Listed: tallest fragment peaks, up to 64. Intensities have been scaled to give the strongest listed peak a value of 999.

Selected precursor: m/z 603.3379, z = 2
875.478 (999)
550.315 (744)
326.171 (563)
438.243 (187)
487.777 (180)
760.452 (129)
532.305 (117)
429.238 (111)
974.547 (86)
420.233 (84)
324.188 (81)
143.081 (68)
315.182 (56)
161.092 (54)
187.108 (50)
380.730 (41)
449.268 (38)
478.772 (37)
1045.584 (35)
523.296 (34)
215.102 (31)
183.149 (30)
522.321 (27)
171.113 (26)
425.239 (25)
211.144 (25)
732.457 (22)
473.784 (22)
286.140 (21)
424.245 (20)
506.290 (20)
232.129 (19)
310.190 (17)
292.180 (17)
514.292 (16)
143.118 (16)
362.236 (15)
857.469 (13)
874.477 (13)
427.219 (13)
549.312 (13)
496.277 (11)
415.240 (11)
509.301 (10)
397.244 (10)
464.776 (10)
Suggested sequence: [TMTpro]-GSTPLDVAAA
Confidence in the match: 0.99
Mods: a TMTpro tag on the N-terminus; Elemental formula: C46[13C]7H89N11[15N]2O18; Theoretical neutral mass: 1204.6624 Da; Matched intensity: 76%; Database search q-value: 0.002; Specificity: one end was not made by the enzyme; Residues whose order the peaks leave open: P4-L5
Peak assignments: 143.08: y2-H2O; 143.12: internal-VA-CO; 161.09: y2; 171.11: internal-VA; 183.15: internal-PL-CO; 187.11: internal-DV-CO; 211.14: internal-PL; 215.10: internal-DV; 232.13: y3; 286.14: internal-STP; 326.17: internal-PLD; 362.24: b1; 425.24: internal-PLDV; 427.22: internal-TPLD; 449.27: b2; 496.28: internal-PLDVA; 522.32: a3; 532.31: b3-H2O; 550.32: b3; 732.46: a5; 760.45: b5; 857.47: b6-H2O; 875.48: b6; 974.55: b7; 1045.58: b8

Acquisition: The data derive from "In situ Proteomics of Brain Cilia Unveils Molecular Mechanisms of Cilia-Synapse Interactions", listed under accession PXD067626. The sample analysed here came from Mus musculus. Proteins were subjected to digestion with trypsin. Fragmented by HCD.